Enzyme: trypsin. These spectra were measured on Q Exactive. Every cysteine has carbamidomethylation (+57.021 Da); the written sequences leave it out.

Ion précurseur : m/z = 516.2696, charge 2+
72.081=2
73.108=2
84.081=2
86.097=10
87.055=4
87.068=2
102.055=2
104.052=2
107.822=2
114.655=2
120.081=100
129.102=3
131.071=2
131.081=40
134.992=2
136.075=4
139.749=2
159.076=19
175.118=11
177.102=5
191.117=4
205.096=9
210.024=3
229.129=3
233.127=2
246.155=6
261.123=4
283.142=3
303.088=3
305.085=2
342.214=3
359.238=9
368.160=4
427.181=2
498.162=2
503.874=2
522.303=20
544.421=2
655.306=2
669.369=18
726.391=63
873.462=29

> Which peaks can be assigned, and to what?
120.081 = imm F, 726.391 = y6, 131.081 = a2, 873.462 = y7, 522.303 = y4, 159.076 = b2, 669.369 = y5, 175.118 = y1, 86.097 = imm L/I, 205.096 = int(FG), 359.238 = y3, 246.155 = y2, 177.102 = int(FG-CO), 136.075 = imm Y, 368.160 = int(GFY), 342.214 = y3-NH3, 229.129 = y2-NH3

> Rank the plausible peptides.
#1 SAFGFYLAR (secure)

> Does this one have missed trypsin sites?
No, none.

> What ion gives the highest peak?
The m/z 120.081 peak is imm F, meaning the immonium ion of phenylalanine.

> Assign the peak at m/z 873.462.
Assignment for m/z 873.462: y7, i.e. the last 7 residues (FGFYLAR), charge 1+.

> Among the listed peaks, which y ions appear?
y1, y2, y3, y4, y5, y6 and y7.